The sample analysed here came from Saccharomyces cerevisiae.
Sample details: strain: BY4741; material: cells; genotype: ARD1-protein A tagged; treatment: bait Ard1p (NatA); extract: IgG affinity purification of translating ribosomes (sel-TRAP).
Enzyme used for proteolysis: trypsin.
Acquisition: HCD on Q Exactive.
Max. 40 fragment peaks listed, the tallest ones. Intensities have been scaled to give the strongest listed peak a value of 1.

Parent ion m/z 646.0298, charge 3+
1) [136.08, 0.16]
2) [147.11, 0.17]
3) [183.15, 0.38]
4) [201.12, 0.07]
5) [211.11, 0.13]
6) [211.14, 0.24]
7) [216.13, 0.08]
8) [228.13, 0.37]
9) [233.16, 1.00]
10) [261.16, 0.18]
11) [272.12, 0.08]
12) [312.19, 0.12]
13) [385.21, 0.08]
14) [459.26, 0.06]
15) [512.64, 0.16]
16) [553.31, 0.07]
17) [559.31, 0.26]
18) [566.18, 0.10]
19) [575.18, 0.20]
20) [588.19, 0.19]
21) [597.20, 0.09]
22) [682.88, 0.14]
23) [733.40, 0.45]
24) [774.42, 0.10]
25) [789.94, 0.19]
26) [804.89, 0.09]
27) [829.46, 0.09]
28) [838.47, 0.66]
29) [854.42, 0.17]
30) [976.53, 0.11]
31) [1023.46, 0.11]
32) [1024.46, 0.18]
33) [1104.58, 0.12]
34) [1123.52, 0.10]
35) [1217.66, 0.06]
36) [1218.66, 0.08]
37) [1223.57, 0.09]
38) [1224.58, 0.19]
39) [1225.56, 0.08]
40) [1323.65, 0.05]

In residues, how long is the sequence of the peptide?
16 residues in total.

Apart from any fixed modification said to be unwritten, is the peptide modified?
Nope.

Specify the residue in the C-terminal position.
K, that is, lysine.

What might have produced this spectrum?
FIPLTFLQDKEELSKK (secure)

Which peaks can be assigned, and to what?
y1 = 147.11 | internal-IP-CO = 183.15 | internal-LS = 201.12 | internal-IP = 211.14 | internal-SK = 216.13 | a2 = 233.16 | b2 = 261.16 | internal-PLT = 312.19 | internal-PLTF = 459.26 | y14+++ = 559.31 | y11++ = 682.88 | y6 = 733.40 | y13++ = 789.94 | y14-H2O++ = 829.46 | y14++ = 838.47 | y8 = 976.53 | y9 = 1104.58 | y10 = 1217.66 | y10 isotope = 1218.66